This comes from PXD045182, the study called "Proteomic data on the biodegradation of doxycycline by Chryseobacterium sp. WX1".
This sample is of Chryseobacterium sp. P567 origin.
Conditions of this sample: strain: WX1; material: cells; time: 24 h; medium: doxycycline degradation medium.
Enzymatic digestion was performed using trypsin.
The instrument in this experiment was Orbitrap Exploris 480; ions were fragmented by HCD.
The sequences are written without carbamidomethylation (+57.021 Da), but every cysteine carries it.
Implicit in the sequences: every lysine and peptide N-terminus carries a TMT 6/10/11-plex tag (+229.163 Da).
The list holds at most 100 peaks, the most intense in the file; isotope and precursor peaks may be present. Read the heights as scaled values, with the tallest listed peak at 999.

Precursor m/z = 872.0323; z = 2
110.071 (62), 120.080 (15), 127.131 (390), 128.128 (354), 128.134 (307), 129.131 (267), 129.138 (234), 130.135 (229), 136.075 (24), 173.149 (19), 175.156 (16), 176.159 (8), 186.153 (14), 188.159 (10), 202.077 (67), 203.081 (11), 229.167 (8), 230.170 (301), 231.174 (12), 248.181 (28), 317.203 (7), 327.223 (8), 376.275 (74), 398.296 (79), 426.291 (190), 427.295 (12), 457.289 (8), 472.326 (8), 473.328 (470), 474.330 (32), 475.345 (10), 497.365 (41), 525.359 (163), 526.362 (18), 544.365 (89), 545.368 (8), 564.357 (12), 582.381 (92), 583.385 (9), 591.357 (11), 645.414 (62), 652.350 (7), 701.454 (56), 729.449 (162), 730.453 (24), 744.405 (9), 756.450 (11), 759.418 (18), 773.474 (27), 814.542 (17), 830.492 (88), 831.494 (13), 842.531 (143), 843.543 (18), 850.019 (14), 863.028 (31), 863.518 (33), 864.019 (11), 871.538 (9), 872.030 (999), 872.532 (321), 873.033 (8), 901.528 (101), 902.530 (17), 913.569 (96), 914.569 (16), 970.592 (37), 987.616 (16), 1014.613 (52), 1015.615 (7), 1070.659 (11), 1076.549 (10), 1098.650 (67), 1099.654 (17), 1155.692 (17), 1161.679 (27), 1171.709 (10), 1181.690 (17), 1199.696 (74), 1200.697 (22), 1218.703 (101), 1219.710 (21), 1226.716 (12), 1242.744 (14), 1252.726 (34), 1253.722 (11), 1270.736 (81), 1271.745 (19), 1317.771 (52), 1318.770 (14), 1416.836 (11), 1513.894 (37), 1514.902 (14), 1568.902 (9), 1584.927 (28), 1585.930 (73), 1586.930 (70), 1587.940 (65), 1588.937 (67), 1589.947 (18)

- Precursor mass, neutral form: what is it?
  1742.050 Da, the result of (m/z minus 1.00728) times 2.

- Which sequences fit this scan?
  PVVGFIAGQTAPK (near certain)

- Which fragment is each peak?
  [(120.080, "immonium F"), (127.131, "reporter"), (128.128, "reporter"), (128.134, "reporter"), (129.131, "reporter"), (129.138, "reporter"), (130.135, "reporter"), (230.170, "cleaved tag"), (231.174, "cleaved tag isotope"), (327.223, "b1+"), (376.275, "y1+"), (398.296, "a2+"), (426.291, "b2+"), (427.295, "b2+ isotope"), (473.328, "y2+"), (474.330, "y2+ isotope"), (497.365, "a3+"), (525.359, "b3+"), (526.362, "b3+ isotope"), (544.365, "y3+"), (545.368, "y3+ isotope"), (582.381, "b4+"), (583.385, "b4+ isotope"), (645.414, "y4+"), (701.454, "a5+"), (729.449, "b5+"), (730.453, "b5+ isotope"), (756.450, "y5-NH3+"), (773.474, "y5+"), (814.542, "a6+"), (830.492, "y6+"), (831.494, "y6+ isotope"), (842.531, "b6+"), (863.028, "p-H2O++"), (863.518, "p-NH3++"), (864.019, "p-NH3++ isotope"), (872.030, "p++"), (872.532, "p++ isotope"), (873.033, "p++ 2nd isotope"), (901.528, "y7+"), (902.530, "y7+ isotope"), (913.569, "b7+"), (914.569, "b7+ isotope"), (970.592, "b8+"), (1014.613, "y8+"), (1015.615, "y8+ isotope"), (1070.659, "a9+"), (1098.650, "b9+"), (1099.654, "b9+ isotope"), (1161.679, "y9+"), (1171.709, "a10+"), (1181.690, "b10-H2O+"), (1199.696, "b10+"), (1200.697, "b10+ isotope"), (1218.703, "y10+"), (1219.710, "y10+ isotope"), (1242.744, "a11+"), (1252.726, "b11-H2O+"), (1253.722, "b11-H2O+ isotope"), (1270.736, "b11+"), (1271.745, "b11+ isotope"), (1317.771, "y11+"), (1318.770, "y11+ isotope"), (1416.836, "y12+")]

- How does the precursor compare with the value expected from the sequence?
  Using the theoretical m/z of 872.0321, one obtains an error of +0.2 ppm.